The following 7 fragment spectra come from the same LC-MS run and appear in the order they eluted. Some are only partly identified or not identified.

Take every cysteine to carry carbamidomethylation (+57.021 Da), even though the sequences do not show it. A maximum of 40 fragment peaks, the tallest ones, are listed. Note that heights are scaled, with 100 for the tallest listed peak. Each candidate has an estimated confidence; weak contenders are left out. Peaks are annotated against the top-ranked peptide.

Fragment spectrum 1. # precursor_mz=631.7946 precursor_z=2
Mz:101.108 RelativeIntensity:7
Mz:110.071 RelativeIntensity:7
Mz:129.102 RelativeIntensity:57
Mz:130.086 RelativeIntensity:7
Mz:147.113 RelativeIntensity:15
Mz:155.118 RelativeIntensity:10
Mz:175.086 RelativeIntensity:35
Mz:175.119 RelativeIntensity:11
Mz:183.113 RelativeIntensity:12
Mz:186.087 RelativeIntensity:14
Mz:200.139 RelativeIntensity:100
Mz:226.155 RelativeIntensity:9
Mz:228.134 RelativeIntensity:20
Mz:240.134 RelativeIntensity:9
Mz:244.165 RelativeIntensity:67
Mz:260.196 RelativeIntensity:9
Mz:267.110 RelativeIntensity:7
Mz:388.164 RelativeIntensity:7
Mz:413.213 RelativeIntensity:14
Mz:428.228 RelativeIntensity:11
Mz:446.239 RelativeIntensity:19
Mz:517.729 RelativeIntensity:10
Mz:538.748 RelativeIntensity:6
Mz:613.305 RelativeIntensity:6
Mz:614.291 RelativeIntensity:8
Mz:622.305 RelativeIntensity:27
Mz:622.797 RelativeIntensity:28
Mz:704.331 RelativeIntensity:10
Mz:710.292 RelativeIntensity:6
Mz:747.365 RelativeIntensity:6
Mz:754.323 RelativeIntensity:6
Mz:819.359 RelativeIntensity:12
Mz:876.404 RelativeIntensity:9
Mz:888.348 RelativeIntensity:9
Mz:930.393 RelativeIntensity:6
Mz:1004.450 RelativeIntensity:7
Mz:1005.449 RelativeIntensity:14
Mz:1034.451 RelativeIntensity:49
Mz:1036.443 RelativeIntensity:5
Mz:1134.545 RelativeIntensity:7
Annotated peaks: a2 200.139; y1-H2O 129.102; y8 1034.451; b2 228.134; y1 147.113; y3 413.213; y6 819.359; y8++ 517.729; y5 704.331; immonium H 110.071; immonium K 101.108; y1-NH3 130.086; y7-NH3 930.393
Best hit: NISQDYQHEK as its M+1 isotope, very strong
Monoisotopic mass: 1260.5735 Da
Cleavages seen: 5 of 9

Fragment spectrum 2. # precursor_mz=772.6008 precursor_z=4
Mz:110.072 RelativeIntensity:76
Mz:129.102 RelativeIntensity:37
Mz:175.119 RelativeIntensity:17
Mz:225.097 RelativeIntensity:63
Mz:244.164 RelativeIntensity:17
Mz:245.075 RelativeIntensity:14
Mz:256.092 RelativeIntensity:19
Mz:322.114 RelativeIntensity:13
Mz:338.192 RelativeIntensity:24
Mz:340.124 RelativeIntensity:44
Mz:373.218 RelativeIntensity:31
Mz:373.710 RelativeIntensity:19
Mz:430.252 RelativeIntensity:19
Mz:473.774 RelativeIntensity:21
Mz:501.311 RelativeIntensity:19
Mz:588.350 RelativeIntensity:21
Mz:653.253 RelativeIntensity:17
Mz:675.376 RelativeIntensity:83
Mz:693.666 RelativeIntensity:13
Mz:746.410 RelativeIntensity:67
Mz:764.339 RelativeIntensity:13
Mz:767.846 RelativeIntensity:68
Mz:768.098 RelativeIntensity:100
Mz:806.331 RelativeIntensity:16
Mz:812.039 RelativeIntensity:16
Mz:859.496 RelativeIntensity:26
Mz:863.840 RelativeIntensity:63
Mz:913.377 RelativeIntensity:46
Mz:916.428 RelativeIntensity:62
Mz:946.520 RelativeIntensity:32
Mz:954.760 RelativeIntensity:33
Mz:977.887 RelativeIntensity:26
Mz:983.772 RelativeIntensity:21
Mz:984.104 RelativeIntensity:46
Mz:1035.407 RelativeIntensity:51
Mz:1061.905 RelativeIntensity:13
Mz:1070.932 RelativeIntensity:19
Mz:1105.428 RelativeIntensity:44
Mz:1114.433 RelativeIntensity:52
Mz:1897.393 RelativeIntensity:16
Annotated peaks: prec-NH3++++ 768.098; y6 675.376; immonium H 110.072; prec-H2O++++ 767.846; y7 746.410; b2 225.097; b16++ 863.840; y26+++ 916.428; b21++ 1114.433; b19++ 1035.407; y28+++ iso1 984.104; b17++ 913.377; b3 340.124; b21-H2O++ 1105.428; y27+++ 954.760; y9 946.520; y3 373.218; b18++ 977.887; y8 859.496; y6++ 338.192; y28+++ 983.772; y5 588.350; y9++ 473.774; y7++ 373.710; y4 501.311; y8++ 430.252; b20++ 1070.932; b6 653.253; y1 175.119; b15++ 806.331; y23+++ 812.039; int. ED 245.075; b3-H2O 322.114; b20-H2O++ 1061.905
Best hit: HSDPTDGAVESREDDDVEDASLASSKPTR as its M+1 isotope, very strong
Monoisotopic mass: 3085.3708 Da
Cleavages seen: 17 of 28

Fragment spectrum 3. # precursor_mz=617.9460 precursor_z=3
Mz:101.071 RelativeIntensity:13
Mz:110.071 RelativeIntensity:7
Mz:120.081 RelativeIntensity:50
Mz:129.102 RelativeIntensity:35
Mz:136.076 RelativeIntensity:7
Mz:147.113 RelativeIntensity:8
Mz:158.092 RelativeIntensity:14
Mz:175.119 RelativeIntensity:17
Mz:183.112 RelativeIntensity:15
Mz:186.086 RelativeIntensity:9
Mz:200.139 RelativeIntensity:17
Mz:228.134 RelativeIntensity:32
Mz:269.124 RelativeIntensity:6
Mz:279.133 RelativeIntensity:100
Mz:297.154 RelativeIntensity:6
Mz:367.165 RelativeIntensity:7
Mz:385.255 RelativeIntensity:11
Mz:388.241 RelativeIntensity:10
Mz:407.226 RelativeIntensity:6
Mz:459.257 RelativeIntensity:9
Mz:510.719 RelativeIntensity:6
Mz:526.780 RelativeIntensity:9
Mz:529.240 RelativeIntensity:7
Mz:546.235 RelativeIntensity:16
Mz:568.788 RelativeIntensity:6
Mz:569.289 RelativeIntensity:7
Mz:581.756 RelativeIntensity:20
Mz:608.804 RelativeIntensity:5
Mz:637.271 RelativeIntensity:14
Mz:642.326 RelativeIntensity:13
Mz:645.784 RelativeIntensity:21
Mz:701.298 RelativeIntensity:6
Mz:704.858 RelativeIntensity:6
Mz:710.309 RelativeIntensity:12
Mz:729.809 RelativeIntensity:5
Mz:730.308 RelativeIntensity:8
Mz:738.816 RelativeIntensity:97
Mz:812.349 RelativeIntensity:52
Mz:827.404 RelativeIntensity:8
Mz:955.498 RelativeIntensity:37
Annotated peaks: y14++ 738.816; y15++ 812.349; immonium F 120.081; b3 228.134; y12++ 645.784; y11++ 581.756; y1 175.119; a3 200.139; y10++ 546.235; y1-NH3 158.092; y12-NH3++ 637.271; immonium Q 101.071; y13++ 710.309; y3 388.241; y14-NH3++ 730.308; y6++ 367.165; y9++ 510.719; y13-H2O++ 701.298; y14-H2O++ 729.809
Best hit: GGLFGEQAAATDDDDGRR as its M+1 isotope, very strong
Monoisotopic mass: 1849.8191 Da
Cleavages seen: 10 of 17

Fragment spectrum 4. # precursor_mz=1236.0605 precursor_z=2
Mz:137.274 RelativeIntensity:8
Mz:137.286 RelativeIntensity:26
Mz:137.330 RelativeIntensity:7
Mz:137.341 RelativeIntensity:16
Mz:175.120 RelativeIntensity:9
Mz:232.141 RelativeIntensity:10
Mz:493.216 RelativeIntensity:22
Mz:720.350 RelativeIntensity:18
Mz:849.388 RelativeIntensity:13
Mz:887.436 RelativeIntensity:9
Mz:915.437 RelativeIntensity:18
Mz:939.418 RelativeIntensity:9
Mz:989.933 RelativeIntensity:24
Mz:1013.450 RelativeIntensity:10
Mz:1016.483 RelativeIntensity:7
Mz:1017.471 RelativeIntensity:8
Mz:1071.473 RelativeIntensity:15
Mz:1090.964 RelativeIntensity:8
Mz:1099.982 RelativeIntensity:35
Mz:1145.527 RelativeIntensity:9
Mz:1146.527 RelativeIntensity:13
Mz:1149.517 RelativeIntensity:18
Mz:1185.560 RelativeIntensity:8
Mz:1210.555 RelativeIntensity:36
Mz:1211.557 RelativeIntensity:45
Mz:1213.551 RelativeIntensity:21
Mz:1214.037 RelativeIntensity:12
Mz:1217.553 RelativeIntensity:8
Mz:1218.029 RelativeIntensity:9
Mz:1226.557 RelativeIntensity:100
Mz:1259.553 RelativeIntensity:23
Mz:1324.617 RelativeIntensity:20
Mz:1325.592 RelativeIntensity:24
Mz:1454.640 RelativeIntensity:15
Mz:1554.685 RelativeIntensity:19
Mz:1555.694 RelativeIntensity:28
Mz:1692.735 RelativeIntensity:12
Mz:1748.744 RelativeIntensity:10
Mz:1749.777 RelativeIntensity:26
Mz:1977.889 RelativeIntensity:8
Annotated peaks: prec-H2O++ 1226.557; y10 iso1 1211.557; y10 1210.555; y19++ 1099.982; y13 1555.694; y15 1749.777; y11 1325.592; y17++ 989.933; y4 493.216; y20++ 1149.517; b9 915.437; y6 720.350; y18++ 1071.473; y12 1454.640; b11 iso1 1146.527; y7 849.388; y14 1692.735; y2 232.141; a9 887.436; y16++ 939.418; y1 175.120; b11 1145.527; y19-H2O++ 1090.964; b18 1977.889; b10 1016.483
Best hit: TAVGYTQGHTEN(+0.98)PTYEQVCTGR as its M+1 isotope, strong
Monoisotopic mass: 2469.0867 Da
Cleavages seen: 16 of 21
Taxon: Marchantia polymorpha

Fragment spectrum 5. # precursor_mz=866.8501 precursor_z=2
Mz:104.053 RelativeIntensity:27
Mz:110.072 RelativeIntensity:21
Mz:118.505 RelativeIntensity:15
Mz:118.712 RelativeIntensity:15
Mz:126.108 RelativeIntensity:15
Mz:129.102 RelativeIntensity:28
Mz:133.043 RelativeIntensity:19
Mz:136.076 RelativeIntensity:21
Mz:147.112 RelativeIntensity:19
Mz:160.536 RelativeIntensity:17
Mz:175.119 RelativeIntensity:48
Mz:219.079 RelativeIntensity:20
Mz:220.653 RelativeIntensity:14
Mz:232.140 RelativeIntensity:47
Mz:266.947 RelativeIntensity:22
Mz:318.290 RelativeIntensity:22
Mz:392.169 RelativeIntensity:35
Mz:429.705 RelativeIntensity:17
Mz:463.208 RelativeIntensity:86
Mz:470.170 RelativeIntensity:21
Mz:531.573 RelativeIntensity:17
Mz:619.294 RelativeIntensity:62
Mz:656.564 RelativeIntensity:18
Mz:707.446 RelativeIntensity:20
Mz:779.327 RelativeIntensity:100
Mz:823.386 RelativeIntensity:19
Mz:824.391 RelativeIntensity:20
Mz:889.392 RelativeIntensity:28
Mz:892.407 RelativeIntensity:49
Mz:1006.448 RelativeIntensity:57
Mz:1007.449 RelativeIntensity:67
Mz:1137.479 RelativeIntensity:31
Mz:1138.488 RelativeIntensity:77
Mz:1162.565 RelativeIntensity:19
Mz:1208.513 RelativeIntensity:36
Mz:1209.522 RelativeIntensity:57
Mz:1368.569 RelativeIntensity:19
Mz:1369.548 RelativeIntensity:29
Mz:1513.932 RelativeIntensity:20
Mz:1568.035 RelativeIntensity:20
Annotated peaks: y7 779.327; y4 463.208; y10 iso1 1138.488; y9 iso1 1007.449; y6 619.294; y9 1006.448; y11 iso1 1209.522; y8 892.407; y1 175.119; y2 232.140; y11 1208.513; y3 392.169; y10 1137.479; immonium M 104.053; b2 219.079; immonium C(cam) 133.043; y12 1368.569
Best hit: MSGSCAMNLCGVACGR as its M+2 isotope, strong
Monoisotopic mass: 1729.6827 Da
Cleavages seen: 12 of 15

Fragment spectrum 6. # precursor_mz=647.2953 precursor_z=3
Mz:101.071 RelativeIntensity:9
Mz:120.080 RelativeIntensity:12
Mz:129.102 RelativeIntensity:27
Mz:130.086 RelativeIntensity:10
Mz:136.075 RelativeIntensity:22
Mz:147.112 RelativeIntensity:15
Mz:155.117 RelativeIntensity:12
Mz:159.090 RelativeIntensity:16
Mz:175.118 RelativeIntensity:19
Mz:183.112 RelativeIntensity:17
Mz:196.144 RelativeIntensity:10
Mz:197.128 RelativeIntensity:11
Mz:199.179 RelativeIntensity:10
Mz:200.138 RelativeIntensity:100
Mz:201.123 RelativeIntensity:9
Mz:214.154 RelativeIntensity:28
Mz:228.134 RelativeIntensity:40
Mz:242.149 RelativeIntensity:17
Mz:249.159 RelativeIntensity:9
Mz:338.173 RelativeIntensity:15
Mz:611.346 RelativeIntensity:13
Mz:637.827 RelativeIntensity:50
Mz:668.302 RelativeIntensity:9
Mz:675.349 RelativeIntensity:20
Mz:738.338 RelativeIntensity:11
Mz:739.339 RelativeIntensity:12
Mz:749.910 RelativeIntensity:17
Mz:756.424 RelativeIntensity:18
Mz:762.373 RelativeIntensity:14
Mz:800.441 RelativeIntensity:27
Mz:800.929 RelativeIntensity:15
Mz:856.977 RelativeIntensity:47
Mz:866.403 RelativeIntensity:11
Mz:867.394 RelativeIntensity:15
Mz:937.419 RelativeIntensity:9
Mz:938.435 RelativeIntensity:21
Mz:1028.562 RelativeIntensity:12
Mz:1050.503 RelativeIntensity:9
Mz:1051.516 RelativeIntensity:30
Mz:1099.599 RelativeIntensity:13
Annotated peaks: y1-H2O 129.102; y7 675.349; immonium W 159.090; y7++ 338.173; y1 147.112; y8 762.373; y1-NH3 130.086
Best hit: ATWGAMEASNSASPGLGGM(+15.99)K as its M+1 isotope, very weak; else ATWGAMEASNSASP(+15.99)GLGGMK as its M+1 isotope, very weak

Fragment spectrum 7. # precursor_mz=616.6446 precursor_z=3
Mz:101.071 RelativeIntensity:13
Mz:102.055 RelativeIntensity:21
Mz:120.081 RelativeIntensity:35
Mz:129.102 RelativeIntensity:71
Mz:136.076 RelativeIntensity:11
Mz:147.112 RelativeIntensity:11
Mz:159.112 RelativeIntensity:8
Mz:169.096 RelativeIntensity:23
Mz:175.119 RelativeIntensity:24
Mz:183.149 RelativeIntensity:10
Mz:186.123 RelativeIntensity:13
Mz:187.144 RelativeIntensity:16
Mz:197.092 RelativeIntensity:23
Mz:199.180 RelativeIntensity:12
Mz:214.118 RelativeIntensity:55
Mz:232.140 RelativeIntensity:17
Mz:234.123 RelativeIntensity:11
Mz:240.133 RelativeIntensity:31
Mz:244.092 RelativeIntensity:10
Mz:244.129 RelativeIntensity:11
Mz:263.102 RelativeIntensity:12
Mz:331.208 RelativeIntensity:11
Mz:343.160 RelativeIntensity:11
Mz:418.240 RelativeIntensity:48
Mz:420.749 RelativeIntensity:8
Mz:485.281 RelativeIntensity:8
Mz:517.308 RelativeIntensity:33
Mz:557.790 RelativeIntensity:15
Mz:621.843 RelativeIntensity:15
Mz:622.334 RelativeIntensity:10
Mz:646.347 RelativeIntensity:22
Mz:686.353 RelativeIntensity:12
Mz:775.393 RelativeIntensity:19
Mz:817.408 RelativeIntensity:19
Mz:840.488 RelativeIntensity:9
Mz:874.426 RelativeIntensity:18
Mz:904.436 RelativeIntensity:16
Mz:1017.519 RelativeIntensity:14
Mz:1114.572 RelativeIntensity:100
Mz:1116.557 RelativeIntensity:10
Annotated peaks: y10 1114.572; b2 214.118; y4 418.240; immonium F 120.081; y5 517.308; y1 175.119; b2-NH3 197.092; y6 646.347; immonium E 102.055; y14++ 817.408; y7 775.393; y15++ 874.426; y2 232.140; y8 904.436; y11++ 621.843; y10++ 557.790; y9 1017.519; a2 186.123; int. FD 263.102; y12++ 686.353; int. SVG 244.129; y3 331.208
Best hit: VNFDEKPIEEEVSVGR as its M+1 isotope, very strong
Monoisotopic mass: 1845.9109 Da
Cleavages seen: 14 of 15
Taxon: Marchantia polymorpha

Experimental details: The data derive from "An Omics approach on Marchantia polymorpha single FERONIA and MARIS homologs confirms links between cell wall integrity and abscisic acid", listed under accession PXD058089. The biological material was derived from Marchantia polymorpha. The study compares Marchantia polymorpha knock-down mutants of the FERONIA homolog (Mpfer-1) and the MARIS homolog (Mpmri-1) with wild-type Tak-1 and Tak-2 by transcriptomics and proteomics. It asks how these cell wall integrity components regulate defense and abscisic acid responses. Recorded for this sample: run type: fraction series; material: thallus with rhizoids; pooled conditions: Tak-1, Tak-2, Mpfer-1, Mpmri-1; extract: strong cation exchange fractionation; fraction: SCX fraction 7. The protease here was trypsin. For these measurements the instrument was Q Exactive Plus and fragmentation was done by HCD.